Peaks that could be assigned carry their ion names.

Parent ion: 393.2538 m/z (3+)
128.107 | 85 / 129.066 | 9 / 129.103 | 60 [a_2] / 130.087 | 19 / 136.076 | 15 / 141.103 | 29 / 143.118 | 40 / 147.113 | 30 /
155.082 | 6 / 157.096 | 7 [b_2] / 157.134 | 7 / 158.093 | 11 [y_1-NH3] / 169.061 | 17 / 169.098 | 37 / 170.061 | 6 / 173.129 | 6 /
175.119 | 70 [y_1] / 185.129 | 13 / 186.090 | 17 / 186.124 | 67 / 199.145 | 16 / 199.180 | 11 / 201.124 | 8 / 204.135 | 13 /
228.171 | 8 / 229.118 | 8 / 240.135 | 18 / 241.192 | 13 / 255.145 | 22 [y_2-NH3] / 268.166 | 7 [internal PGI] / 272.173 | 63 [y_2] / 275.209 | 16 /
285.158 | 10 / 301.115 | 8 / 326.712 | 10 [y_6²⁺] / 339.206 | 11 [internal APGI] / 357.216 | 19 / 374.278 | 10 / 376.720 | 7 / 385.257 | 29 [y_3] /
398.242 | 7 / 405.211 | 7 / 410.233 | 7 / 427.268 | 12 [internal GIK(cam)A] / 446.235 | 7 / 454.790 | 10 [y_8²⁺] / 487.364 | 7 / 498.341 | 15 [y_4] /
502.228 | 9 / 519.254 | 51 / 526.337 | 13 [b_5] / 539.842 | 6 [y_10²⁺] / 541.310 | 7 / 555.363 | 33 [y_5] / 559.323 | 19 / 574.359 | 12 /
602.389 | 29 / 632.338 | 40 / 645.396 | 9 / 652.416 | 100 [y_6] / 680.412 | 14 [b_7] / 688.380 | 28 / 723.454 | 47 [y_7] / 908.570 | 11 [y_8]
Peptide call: VGIK(cam)APGIIPR
Probability: 90%
PTMs: carbamidomethylation on K4
Elemental formula: C54H96N16O13
Precursor mass error: +4.5 ppm
Cleavages seen: 10 of 10
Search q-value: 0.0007
Order taken from the database: none

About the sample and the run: The sample originates from Bombyx mori. Recorded for this sample: material: whole animal; time: pupa, day 3 post-pupation; stage: pupa. Proteins were proteolysed with trypsin. Acquired on Orbitrap Exploris 480 with HCD.